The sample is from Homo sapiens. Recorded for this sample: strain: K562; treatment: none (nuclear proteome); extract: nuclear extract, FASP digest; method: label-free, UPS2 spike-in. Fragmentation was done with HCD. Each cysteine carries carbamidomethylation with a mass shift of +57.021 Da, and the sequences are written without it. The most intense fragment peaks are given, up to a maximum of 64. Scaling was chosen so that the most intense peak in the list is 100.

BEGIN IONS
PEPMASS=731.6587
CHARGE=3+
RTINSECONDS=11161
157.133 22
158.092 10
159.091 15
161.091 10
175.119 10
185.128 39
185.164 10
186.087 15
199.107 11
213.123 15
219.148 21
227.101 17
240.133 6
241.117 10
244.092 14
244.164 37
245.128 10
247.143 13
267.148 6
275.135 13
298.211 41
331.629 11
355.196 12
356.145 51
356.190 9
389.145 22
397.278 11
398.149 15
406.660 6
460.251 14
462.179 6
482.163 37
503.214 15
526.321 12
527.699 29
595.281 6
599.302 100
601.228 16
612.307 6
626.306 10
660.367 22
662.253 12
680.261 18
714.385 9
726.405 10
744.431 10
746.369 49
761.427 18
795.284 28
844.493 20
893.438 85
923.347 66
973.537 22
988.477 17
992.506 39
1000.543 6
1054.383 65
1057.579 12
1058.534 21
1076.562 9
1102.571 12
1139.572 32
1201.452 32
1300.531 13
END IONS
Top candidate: HNDDPTDQMFVFFPEEPK
Confidence: 99%
PTMs: none
Chemical formula: C99H137N23O32S
Calculated monoisotopic mass: 2191.9521 Da
Intensity explained: 64%
Backbone bonds with an ion: 10 of 17
Residues whose order the peaks leave open: H1-D4, P5-T6, P14-E16, P17-K18
Annotated peaks: 244.164 -> y(2), 599.302 -> y(5), 746.369 -> y(6), 893.438 -> y(7), 992.506 -> y(8), 1139.572 -> y(9), 482.163 -> b(4), 680.261 -> b(6), 795.284 -> b(7), 398.149 -> b(7)^2+, 923.347 -> b(8), 462.179 -> b(8)^2+, 1054.383 -> b(9), 527.699 -> b(9)^2+, 1201.452 -> b(10), 601.228 -> b(10)^2+, 1300.531 -> b(11), 355.196 -> y(3)-18, 662.253 -> b(6)-18, 331.629 -> b(6)-18^2+, 389.145 -> b(7)-18^2+, 199.107 -> int(PT), 219.148 -> int(FV-28), 227.101 -> int(PE), 244.092 -> int(DQ), 245.128 -> int(FP), 247.143 -> int(FV), 356.145 -> int(PEE), 503.214 -> int(FPEE)